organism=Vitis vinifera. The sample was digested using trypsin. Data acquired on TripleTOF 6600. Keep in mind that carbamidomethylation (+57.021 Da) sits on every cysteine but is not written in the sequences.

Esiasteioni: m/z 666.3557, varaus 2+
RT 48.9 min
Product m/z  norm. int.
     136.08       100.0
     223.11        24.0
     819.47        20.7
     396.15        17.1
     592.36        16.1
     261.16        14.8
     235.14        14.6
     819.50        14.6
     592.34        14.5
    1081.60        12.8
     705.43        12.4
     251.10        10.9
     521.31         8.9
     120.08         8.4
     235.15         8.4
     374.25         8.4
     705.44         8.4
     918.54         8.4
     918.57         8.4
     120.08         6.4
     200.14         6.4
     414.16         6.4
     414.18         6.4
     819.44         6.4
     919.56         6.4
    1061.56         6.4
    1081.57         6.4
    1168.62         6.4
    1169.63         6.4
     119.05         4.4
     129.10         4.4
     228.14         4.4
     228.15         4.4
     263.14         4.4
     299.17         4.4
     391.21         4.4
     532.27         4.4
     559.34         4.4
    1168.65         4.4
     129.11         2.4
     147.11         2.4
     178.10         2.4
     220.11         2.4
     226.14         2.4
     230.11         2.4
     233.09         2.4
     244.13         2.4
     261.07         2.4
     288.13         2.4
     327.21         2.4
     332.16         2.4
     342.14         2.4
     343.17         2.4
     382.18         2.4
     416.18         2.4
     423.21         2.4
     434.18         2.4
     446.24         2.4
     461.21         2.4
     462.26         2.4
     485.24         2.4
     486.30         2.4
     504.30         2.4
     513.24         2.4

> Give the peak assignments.
147.11 (y1 +K); 261.16 (y2 +N); 374.25 (y3 +L); 521.31 (y4 +F); 592.34 (y5 +A); 705.43 (y6 +I); 819.47 (y7 +N); 918.54 (y8 +V); 1081.60 (y9 +Y); 1168.62 (y10 +S); 251.10 (b2 +YS); 414.16 (b3 +Y); 513.24 (b4 +V); 129.10 (y1-H2O); 244.13 (y2-NH3); 504.30 (y4-NH3); 233.09 (b2-H2O); 396.15 (b3-H2O); 223.11 (a2); 485.24 (a4); 200.14 (internal NI-CO); 228.14 (internal NI); 299.17 (internal NIA); 446.24 (internal NIAF); 120.08 (imm F); 136.08 (imm Y); 919.56 (y8 isotope); 1169.63 (y10 isotope)

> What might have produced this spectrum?
YSYVNIAFLNK
Match probability: 99%
Close rivals: none